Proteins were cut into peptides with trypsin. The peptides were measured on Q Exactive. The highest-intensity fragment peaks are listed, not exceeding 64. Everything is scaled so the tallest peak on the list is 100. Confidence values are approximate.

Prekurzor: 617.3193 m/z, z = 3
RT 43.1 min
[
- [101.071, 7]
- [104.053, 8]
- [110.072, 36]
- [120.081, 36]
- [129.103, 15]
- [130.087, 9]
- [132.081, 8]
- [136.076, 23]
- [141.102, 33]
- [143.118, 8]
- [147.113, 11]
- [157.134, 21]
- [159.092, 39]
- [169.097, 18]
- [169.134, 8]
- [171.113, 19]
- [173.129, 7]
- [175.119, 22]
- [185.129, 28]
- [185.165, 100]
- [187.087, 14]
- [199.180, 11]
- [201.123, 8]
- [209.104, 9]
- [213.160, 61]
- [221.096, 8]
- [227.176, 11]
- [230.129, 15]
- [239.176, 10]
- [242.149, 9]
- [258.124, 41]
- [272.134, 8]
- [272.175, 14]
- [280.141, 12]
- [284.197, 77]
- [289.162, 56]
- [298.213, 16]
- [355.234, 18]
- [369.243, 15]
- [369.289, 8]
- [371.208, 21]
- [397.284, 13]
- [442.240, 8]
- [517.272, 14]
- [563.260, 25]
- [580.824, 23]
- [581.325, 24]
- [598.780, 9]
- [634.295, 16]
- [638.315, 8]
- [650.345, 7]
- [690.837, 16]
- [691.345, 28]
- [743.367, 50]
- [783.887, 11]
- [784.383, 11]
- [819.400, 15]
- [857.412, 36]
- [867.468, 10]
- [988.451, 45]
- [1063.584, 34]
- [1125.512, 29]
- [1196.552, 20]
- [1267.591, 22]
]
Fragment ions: {"175.119": "y1 +R", "289.162": "y2 +N", "517.272": "y4 +LD", "743.367": "y6 +PE", "857.412": "y7 +N", "988.451": "y8 +M", "1125.512": "y9 +H", "563.260": "y9²⁺", "1196.552": "y10 +A", "598.780": "y10²⁺", "1267.591": "y11 +A", "634.295": "y11²⁺", "690.837": "y12²⁺ +I", "783.887": "y13²⁺ +W", "819.400": "y14²⁺ +A", "213.160": "b2 +VL", "284.197": "b3 +A", "272.134": "y2-NH3", "185.165": "a2", "157.134": "int(LA-CO)", "185.129": "int(LA)", "209.104": "int(AH)", "230.129": "int(AW-CO)", "258.124": "int(AW)", "280.141": "int(AAH)", "371.208": "int(LAW)", "104.053": "imm(M)", "110.072": "imm(H)", "159.092": "imm(W)", "784.383": "y13²⁺+i"}
Top hit: VLAWIAAHMNPELDNR
Confidence: 0.99
Modified residues: none | Calculated mass: 1848.9305 Da | Precursor error: +3.0 ppm | Backbone bonds with an ion: 12 of 15 | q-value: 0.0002